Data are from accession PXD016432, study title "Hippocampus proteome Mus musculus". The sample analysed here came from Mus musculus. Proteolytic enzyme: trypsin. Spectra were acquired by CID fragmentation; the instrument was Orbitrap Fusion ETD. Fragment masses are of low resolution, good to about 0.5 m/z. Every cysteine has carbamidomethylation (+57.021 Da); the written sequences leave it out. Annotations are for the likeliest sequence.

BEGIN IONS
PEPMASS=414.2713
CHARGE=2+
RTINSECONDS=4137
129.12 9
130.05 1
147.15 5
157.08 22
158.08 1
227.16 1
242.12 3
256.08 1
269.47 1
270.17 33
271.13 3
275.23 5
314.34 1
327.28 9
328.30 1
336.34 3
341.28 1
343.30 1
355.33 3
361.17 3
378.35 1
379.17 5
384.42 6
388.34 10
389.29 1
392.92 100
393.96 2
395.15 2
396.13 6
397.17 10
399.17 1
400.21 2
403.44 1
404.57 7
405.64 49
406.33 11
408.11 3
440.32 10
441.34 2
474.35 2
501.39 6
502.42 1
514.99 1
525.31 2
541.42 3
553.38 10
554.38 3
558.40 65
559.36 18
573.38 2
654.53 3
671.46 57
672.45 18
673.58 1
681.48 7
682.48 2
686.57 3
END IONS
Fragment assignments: 147.15 (y1) | 275.23 (y2) | 388.34 (y3) | 501.39 (y4) | 558.40 (y5) | 671.46 (y6) | 336.34 (y6^2) | 157.08 (b1) | 270.17 (b2) | 327.28 (b3) | 440.32 (b4) | 553.38 (b5) | 681.48 (b6) | 541.42 (y5-NH3) | 654.53 (y6-NH3) | 129.12 (a1 or y1-H2O) | 405.64 (p-H2O^2) | 389.29 (y3+i) | 441.34 (b4+i) | 502.42 (y4+i) | 554.38 (b5+i) | 559.36 (y5+i) | 672.45 (y6+i) | 682.48 (b6+i)
Best hit: (+43.01)-LLGLLQK (favoured, 80%)